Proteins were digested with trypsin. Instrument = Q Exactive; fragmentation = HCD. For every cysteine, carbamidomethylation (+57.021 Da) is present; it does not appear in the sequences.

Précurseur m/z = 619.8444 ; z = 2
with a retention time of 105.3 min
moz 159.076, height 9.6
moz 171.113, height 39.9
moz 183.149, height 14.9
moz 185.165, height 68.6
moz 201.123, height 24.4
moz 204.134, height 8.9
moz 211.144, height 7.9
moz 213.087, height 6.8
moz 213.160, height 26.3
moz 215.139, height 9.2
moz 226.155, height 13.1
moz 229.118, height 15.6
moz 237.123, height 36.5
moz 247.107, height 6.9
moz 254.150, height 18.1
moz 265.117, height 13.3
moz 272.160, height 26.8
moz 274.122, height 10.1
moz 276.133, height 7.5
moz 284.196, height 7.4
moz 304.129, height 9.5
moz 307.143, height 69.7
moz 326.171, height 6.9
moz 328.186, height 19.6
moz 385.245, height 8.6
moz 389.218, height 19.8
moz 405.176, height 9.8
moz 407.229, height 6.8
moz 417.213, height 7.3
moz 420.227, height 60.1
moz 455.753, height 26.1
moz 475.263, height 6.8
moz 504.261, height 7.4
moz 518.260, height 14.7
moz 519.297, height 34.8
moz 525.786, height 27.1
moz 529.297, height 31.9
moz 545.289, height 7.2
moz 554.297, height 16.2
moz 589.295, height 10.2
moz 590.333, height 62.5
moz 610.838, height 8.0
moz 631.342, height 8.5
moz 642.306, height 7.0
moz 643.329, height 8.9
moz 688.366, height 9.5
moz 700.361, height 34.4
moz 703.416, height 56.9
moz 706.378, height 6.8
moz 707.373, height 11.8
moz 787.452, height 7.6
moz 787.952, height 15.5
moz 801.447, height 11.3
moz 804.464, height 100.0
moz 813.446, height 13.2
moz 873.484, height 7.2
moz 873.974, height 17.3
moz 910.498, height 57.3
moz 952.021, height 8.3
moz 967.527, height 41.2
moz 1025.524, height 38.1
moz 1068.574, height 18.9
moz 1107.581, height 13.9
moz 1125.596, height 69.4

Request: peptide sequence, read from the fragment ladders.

A neutral mass of 1237.674 Da follows from the precursor at m/z 619.8444 with charge 2+.

y ladder, read from the C-terminal end, beginning with water plus a proton (19.018):
y2 307.143: +288.125 = possibly C(+57.02) + K
y3 420.227: +113.084 = L/I
y4 519.297: +99.070 = V
y5 590.333: +71.036 = A
y6 703.416: +113.083 = L/I
y7 804.464: +101.048 = T
y8 967.527: +163.063 = Y
y9 1068.574: +101.047 = T
y10 1125.596: +57.022 = G
Final y -> MH+: 113.09 = L/I

b series | from N-terminus | start H+ (1.007):
b2 171.113: +170.106 = possibly A + V, or G + L/I
b3 272.160: +101.047 = T

Combined: LGTYTLAVL<288.125>. These steps give only the mass of each gap. Leu and Ile weigh the same, so both are written L.

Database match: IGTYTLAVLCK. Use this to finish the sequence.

288.125: C(cam)K, 288.126 by calculation
Its calculated mass is 1237.674 Da, and the precursor gives 1237.674.

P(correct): 0.99
Peak annotations: 159.076: int GT, 171.113: b2+, 215.139: int TL, 237.123: int TY-CO, 247.107: int TY-H2O, 254.150: b3-H2O+, 265.117: int TY, 272.160: b3+, 274.122: int LC, 284.196: int LAV, 307.143: y2+, 385.245: int TLAV, 417.213: b4-H2O+, 420.227: y3+, 475.263: y8-H2O++, 518.260: b5-H2O+, 519.297: y4+, 525.786: y9-H2O++, 554.297: y10-H2O++, 590.333: y5+, 610.838: precursor-H2O++, 631.342: b6-H2O+, 703.416: y6+, 801.447: b8-H2O+, 804.464: y7+, 967.527: y8+, 1068.574: y9+, 1107.581: y10-H2O+, 1125.596: y10+
Looks chimeric with: VIDPLGNPLDGK (2+, m/z 619.34): 204.134: y2+, 213.160: b2+, 328.186: b3+, 529.297: y5+, 700.361: y7+, 813.446: y8+, 910.498: y9+, 1025.524: y10+